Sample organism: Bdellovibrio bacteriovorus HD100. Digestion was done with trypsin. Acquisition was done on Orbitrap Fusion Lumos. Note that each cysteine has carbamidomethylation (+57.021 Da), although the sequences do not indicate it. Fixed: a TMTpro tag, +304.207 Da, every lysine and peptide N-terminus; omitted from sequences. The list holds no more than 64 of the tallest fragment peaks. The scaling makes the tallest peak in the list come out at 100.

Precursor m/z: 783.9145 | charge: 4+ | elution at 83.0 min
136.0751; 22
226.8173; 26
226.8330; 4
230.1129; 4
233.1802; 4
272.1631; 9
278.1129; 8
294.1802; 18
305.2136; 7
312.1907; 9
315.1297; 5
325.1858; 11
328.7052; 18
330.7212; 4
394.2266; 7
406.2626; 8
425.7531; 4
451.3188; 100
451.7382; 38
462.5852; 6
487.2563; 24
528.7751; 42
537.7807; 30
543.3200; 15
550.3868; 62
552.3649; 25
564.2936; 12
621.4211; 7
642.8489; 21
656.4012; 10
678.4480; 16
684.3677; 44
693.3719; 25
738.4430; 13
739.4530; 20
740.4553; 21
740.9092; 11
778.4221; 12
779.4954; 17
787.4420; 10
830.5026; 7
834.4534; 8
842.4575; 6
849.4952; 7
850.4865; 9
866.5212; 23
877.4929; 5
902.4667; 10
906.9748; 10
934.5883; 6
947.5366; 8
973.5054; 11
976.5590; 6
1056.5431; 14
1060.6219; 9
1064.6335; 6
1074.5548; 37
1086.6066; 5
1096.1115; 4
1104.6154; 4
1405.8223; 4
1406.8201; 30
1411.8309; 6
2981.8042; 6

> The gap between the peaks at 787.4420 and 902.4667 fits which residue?
Here the gap is 115.0247, a match for aspartate (D) with its residue mass of 115.0269.

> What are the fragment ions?
451.3188 y1 +K | 550.3868 y2 +V | 678.4480 y3 +Q | 779.4954 y4 +T | 866.5212 y5 +S | 1086.6066 y7 +GY | 406.2626 b1 +T | 543.3200 b2 +H | 272.1631 b2^2 | 656.4012 b3 +L | 328.7052 b3^2 | 787.4420 b4 +M | 394.2266 b4^2 | 902.4667 b5 +D | 451.7382 b5^2 | 973.5054 b6 +A | 487.2563 b6^2 | 1074.5548 b7 +T | 537.7807 b7^2 | 642.8489 b9^2 +PL | 693.3719 b10^2 +T | 778.4221 b12^2 +LG | 842.4575 b13^2 +Q | 906.9748 b14^2 +E | 849.4952 y5-NH3 | 1056.5431 b7-H2O | 528.7751 b7-H2O^2 | 684.3677 b10-H2O^2 | 740.9092 b11-H2O^2 | 230.1129 int(TQ) | 294.1802 int(TPL-H2O) | 312.1907 int(TPL) | 315.1297 int(GQE) | 136.0751 Imm-Y | 305.2136 intact tag

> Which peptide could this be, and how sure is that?
THLMDATPLTLGQEFSGYSTQVK
Match confidence: 0.99

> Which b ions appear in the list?
b1, b2, b3, b4, b5, b6, b7, b9, b10, b12, b13 and b14.